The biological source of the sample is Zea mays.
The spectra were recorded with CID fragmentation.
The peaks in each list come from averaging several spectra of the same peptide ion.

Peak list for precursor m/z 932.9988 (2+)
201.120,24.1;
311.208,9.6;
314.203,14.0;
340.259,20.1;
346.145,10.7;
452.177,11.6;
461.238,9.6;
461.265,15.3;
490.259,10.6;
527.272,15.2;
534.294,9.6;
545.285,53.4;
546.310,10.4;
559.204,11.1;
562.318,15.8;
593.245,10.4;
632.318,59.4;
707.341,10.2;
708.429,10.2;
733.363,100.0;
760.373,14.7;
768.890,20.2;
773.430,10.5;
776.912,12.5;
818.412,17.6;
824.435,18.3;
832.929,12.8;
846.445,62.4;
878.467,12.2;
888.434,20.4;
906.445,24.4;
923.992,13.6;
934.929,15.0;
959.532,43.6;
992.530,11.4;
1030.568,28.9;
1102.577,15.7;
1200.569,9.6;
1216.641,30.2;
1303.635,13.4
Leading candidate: TVLFTSDAALLTSPETAK (prob. 99%)
Modifications: none | Chemical formula: C83H137N19O29 | Monoisotopic mass: 1863.9830 Da | Organism: Zea mays | Residues whose order the peaks leave open: T1-V2, D7-A8, P14-K18
Fragment matches:
201.120 → b2
314.203 → b3
461.265 → b4
527.272 → y5-18
545.285 → y5
562.318 → b5
632.318 → y6
733.363 → y7
832.929 → y16(2+)
846.445 → y8
888.434 → b9-18
906.445 → b9
923.992 → prec-18(2+)
959.532 → y9
1030.568 → y10
1216.641 → y12